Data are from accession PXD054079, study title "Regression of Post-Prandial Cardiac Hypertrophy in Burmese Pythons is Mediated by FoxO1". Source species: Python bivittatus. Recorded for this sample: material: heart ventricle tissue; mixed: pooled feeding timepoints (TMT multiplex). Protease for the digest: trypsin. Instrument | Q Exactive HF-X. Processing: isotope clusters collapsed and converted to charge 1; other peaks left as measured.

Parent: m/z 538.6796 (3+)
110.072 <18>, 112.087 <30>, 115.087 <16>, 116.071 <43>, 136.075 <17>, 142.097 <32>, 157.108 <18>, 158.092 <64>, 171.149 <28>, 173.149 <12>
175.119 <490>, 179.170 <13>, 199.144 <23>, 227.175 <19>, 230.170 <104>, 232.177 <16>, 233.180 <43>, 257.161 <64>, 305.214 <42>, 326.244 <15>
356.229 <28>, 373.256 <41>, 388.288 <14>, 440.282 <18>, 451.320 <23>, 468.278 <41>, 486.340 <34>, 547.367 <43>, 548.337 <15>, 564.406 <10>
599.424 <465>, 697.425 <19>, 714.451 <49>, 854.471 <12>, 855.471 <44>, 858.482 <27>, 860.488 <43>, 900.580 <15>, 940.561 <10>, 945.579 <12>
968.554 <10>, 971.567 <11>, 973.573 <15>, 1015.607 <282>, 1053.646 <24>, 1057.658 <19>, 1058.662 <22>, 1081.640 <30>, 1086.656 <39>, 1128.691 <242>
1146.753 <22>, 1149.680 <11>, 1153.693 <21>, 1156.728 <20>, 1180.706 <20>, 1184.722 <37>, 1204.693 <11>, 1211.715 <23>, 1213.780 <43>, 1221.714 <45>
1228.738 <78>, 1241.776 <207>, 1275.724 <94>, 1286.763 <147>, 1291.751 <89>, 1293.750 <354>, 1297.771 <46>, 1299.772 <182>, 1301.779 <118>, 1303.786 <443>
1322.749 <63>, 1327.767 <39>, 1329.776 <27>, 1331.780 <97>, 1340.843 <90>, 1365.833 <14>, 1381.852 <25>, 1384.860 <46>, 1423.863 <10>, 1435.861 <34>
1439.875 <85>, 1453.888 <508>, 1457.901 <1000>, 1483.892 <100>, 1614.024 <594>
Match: (+304.21)-YK(+304.21)DLIVVR
Match confidence: very high
Modified residues: a TMTpro tag on the N-terminus and a TMTpro tag on K2
Chemical formula: C63[13C]14H130N14[15N]4O18
Matched intensity: 39%
Bond coverage: 7 of 7
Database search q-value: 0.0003
Precursor neutral mass: 1613.017 Da
Stretches of unproven order: none
Ion assignments: 112.087: Imm-R-NH3, 136.075: Imm-Y, 157.108: y1-H2O, 158.092: y1-NH3, 175.119: y1, 257.161: y2-NH3, 305.214: cleaved tag, 326.244: LIV internal, 356.229: y3-NH3, 373.256: y3, 440.282: a1, 468.278: b1, 486.340: y4, 599.424: y5, 697.425: y6-NH3, 714.451: y6, 900.580: b2, 1015.607: b3, 1128.691: b4, 1146.753: y7, 1213.780: a5, 1241.776: b5, 1340.843: b6, 1614.024: precursor